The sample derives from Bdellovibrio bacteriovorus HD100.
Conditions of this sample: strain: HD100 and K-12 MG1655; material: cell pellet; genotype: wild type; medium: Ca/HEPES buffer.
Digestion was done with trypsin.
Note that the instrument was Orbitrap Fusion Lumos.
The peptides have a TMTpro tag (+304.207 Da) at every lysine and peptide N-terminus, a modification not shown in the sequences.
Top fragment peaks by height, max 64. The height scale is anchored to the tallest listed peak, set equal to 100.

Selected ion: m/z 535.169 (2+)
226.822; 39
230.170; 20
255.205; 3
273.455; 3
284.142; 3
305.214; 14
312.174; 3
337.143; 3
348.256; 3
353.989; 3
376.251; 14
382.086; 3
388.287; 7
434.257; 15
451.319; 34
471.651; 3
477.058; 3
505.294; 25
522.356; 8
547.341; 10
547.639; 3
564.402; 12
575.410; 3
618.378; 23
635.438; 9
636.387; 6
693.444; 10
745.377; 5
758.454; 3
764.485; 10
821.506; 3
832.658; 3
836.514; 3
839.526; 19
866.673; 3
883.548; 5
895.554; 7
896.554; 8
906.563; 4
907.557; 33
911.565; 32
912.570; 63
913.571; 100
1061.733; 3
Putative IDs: unassigned